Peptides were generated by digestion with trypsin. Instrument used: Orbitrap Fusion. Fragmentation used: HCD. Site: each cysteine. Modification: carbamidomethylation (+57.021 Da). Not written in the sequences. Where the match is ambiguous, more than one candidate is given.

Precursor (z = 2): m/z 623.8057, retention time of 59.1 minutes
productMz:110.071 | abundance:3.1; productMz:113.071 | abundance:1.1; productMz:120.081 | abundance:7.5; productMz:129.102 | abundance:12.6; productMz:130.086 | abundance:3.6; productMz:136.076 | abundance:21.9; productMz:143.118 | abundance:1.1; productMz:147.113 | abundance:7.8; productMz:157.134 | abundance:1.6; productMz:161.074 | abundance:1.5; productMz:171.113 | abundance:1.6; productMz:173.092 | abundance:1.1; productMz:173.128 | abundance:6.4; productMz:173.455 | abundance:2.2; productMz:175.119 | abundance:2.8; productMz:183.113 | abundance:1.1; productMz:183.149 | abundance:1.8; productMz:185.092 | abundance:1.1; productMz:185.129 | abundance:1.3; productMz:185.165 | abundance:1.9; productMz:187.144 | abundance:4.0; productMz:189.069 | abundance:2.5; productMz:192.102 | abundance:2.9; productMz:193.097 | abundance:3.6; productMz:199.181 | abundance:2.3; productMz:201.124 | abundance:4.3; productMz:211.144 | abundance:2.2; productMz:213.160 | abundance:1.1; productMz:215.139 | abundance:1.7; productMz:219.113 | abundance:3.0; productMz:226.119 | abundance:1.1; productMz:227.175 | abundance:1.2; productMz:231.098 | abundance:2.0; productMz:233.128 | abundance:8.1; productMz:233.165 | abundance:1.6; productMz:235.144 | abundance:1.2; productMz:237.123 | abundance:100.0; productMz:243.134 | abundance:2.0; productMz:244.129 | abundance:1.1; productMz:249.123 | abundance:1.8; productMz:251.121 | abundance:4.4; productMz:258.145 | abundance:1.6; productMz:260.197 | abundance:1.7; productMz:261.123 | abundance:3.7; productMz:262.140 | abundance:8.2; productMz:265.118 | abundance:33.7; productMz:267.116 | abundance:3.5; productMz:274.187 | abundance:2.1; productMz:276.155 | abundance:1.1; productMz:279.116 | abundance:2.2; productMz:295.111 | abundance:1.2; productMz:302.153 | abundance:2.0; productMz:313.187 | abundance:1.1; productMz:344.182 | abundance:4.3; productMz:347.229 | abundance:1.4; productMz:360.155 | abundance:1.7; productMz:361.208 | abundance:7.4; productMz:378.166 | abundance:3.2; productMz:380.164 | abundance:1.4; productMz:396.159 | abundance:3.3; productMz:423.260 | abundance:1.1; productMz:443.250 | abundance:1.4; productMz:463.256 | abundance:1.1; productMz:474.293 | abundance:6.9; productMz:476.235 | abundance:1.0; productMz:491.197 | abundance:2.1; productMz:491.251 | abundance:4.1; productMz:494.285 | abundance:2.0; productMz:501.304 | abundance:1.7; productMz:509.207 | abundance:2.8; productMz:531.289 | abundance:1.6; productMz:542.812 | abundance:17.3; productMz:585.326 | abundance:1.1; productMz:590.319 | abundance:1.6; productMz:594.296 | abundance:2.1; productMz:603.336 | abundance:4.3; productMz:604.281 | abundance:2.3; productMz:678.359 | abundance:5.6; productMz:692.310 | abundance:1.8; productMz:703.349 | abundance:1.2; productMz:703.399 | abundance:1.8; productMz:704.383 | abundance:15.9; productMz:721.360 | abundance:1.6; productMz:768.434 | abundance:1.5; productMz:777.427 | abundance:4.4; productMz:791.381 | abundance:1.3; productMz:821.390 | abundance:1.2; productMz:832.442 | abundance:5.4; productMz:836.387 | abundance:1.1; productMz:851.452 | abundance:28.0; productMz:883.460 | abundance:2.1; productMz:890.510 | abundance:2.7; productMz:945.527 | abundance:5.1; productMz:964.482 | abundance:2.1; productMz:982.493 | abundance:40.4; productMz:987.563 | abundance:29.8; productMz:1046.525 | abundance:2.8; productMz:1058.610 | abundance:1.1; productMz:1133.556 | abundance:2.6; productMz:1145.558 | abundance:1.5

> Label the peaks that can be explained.
a2 (237.123) | y8 (982.493) | b2 (265.118) | y7 (851.452) | immonium Y (136.076) | y6 (704.383) | y1-H2O (129.102) | y2 (262.140) | y1 (147.113) | immonium F (120.081) | y3 (361.208) | y4 (474.293) | int MF-CO (251.121) | y5 (603.336) | y3-NH3 (344.182) | int FTEL (491.251) | y1-NH3 (130.086) | int YM-CO (267.116) | b3 (396.159) | int FTE (378.166) | int MFTE (509.207) | int MF (279.116) | y8-H2O (964.482) | int EL (243.134) | int TE (231.098) | int LV-CO (185.165) | int FT (249.123) | int EL-CO (215.139) | int FTE-H2O (360.155) | y9 (1145.558) | int MFT (380.164) | int TELV (443.250) | int YM (295.111) | int LV (213.160) | y2-H2O (244.129) | y5-H2O (585.326)

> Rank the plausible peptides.
TYMFTELVDK, probability 99%

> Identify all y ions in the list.
y1, y2, y3, y4, y5, y6, y7, y8 and y9.

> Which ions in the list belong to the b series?
b2 and b3.

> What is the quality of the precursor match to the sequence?
Computed m/z 623.8048, giving +1.4 ppm error.